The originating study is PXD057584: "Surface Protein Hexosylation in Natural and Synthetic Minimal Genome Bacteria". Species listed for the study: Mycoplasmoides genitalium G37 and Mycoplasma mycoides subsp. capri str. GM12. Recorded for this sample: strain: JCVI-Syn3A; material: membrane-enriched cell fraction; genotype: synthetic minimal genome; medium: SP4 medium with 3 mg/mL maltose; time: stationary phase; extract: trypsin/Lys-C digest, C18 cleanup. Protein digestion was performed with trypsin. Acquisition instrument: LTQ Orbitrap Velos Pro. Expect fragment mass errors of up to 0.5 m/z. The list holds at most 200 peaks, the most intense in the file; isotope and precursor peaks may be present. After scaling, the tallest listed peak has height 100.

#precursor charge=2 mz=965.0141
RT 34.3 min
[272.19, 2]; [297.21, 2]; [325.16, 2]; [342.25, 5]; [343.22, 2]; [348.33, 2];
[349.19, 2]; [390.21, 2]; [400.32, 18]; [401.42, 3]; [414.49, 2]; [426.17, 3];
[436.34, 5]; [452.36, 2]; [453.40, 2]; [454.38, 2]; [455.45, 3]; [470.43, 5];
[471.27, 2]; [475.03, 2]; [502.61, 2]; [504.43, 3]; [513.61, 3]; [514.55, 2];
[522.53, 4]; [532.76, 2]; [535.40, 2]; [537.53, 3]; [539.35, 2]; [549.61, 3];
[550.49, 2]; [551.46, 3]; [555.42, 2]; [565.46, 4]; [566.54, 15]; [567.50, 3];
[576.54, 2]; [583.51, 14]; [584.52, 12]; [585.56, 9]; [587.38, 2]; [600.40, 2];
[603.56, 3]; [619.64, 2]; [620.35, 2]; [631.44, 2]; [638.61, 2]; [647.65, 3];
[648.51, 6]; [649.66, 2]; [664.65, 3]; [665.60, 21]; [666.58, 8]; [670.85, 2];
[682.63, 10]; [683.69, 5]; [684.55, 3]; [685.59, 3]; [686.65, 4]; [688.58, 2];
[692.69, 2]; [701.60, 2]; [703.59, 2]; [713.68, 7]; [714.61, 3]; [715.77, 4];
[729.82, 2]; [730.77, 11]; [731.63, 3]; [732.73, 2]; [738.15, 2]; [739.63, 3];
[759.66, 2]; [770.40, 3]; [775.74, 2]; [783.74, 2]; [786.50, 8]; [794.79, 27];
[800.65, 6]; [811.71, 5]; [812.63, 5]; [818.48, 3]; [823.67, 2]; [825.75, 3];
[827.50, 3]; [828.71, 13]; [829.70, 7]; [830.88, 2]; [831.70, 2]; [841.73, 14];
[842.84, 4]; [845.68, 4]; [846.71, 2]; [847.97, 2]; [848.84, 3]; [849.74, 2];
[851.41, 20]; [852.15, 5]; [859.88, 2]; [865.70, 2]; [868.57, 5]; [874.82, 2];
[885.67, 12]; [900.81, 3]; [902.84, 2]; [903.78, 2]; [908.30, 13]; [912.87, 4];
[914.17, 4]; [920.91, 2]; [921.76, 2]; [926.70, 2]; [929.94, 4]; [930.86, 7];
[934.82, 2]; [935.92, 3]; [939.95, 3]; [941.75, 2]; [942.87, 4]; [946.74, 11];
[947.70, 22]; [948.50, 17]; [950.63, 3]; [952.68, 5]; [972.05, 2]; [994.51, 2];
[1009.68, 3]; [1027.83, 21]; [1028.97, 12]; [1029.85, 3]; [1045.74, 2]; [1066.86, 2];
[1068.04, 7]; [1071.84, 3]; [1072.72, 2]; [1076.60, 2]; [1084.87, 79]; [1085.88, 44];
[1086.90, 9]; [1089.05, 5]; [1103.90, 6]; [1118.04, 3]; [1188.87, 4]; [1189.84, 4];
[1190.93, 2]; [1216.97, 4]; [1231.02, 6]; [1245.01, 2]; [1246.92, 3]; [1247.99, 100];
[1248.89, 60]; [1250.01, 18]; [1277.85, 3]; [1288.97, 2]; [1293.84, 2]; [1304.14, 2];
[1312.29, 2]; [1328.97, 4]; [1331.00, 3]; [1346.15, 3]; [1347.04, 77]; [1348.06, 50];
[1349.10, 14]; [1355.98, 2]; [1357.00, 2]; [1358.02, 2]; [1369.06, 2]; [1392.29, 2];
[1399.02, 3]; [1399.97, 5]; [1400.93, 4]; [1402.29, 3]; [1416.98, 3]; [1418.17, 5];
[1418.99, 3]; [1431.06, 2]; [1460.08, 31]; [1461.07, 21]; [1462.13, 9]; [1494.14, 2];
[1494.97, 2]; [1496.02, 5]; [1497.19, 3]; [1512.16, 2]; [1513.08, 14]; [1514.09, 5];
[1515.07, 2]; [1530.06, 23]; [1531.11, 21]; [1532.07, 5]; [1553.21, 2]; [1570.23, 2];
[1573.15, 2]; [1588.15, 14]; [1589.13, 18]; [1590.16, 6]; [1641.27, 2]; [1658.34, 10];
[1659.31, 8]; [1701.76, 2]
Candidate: NNIQIVYGGEQEAIKPR
Confidence: near certain
Elemental formula: C84H137N25O27; Precursor error: +1.1 ppm; Explained intensity: 59%; Cleavages seen: 12 of 16; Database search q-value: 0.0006; Termini: one end was not made by the enzyme
Fragment annotation:
- y4, 513.61
- y6 +EA, 713.68
- y7 +Q, 841.73
- y9 +GE, 1027.83
- y10 +G, 1084.87
- y11 +Y, 1247.99
- y12 +V, 1347.04
- y13 +I, 1460.08
- y13++, 730.77
- y14 +Q, 1588.15
- y14++, 794.79
- y15++ +I, 851.41
- y16++ +N, 908.30
- b4, 470.43
- b5 +I, 583.51
- b6 +V, 682.63
- b7 +Y, 845.68
- b11, 1216.97
- b13 +EA, 1416.98
- b14 +I, 1530.06
- b5-NH3, 566.54
- b6-H2O, 664.65
- b6-NH3, 665.60
- b7-NH3, 828.71
- b8-NH3, 885.67
- b9-H2O, 941.75
- b10-NH3, 1071.84
- b13-H2O, 1399.02
- b13-NH3, 1399.97
- b14-NH3, 1513.08
- a11, 1188.87
- b4 13C, 471.27
- b5-NH3 13C, 567.50
- b6-NH3 13C, 666.58
- b6 13C, 683.69
- y6 13C, 714.61
- b7-NH3 13C, 829.70
- y7 13C, 842.84
- b7 13C, 846.71
- y9 13C, 1028.97
- b10-NH3 13C, 1072.72
- y10 13C, 1085.88
- y11 13C, 1248.89
- y12 13C, 1348.06
- b13-NH3 13C, 1400.93
- y13 13C, 1461.07
- b14-NH3 13C, 1514.09
- b14 13C, 1531.11